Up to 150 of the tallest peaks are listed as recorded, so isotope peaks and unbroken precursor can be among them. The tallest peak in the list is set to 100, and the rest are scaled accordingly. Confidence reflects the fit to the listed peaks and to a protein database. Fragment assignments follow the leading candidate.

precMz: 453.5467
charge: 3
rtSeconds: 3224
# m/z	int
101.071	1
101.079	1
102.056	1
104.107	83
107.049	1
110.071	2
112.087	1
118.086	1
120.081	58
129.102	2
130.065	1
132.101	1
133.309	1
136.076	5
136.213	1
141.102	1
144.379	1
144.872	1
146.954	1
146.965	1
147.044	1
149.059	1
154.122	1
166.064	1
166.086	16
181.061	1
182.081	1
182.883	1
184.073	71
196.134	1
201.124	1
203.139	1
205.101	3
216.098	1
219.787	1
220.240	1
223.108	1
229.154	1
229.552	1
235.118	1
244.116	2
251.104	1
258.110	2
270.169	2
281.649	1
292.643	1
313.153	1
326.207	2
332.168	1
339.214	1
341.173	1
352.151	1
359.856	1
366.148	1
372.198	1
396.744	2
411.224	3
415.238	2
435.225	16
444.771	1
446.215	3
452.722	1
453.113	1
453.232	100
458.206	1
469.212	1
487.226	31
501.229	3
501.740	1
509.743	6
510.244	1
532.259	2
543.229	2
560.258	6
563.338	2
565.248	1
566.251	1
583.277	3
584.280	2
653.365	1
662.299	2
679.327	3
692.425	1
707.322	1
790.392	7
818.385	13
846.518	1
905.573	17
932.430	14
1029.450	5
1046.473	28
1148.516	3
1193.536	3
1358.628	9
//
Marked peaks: 166.086 (y1) | 313.153 (y2) | 216.098 (b2) | 372.198 (b3) | 487.226 (b4) | 244.116 (b4^2+) | 292.643 (b5^2+) | 341.173 (b6^2+) | 818.385 (b7) | 932.430 (b8) | 1046.473 (b9) | 1193.536 (b10) | 469.212 (b4-H2O) | 458.206 (b8-NH3^2+) | 1029.450 (b9-NH3) | 790.392 (a7) | 1358.628 (p) | 332.168 (internal-PPH) | 446.215 (internal-PPHN) | 560.258 (internal-PPHNN) | 707.322 (internal-PPHNNF) | 101.071 (imm. Q) | 110.071 (imm. H) | 112.087 (imm. R-NH3) | 120.081 (imm. F)
Candidate: SQRDPPHNNFF (very high, 99%)
Precursor mass error: +1.4 ppm
Residues whose order the peaks leave open: S1-Q2

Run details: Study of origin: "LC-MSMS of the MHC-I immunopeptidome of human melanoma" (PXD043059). The sample under study is from Homo sapiens. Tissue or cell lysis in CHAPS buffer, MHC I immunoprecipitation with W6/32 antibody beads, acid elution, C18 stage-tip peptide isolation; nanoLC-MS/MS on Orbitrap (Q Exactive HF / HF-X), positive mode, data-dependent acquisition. The spectra come from peptides that were not subjected to protease digestion.